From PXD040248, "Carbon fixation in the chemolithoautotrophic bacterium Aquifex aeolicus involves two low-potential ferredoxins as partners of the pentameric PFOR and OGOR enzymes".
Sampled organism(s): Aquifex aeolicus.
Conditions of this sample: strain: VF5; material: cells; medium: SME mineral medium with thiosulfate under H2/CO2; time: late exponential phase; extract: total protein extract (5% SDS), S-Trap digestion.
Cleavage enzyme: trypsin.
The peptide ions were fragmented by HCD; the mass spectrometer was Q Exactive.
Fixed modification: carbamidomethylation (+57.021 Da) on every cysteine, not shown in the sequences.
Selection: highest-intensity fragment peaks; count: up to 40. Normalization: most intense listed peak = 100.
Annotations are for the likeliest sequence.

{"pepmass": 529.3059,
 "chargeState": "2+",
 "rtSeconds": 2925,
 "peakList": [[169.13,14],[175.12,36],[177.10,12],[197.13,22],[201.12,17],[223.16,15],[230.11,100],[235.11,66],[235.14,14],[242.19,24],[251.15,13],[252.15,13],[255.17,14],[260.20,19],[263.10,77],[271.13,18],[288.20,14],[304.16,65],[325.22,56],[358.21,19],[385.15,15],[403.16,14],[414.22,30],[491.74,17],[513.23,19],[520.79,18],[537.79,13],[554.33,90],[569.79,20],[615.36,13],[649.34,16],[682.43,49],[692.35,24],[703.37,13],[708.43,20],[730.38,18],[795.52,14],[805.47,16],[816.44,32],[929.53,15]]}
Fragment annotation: y2 = 230.11, y3 = 358.21, y5 = 554.33, y6 = 682.43, y7 = 795.52, b2 = 263.10, a2 = 235.11, precursor-NH3(2+) = 520.79, int KPV = 325.22
Possible identities:
  DFIKPVKPN - 0.98
PTMs: none
Chemical formula: C50H80N12O13
Precursor mass error: +0.4 ppm
Intensity explained: 45%
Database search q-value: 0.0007
From protein: Threonine synthase (thrC1, O66864)
Taxon: Aquifex aeolicus
Neutral mass: 1056.597 Da
Termini: one end was not made by the enzyme
Residues the ladder does not order: D1-F2, P5-V6, P8-N9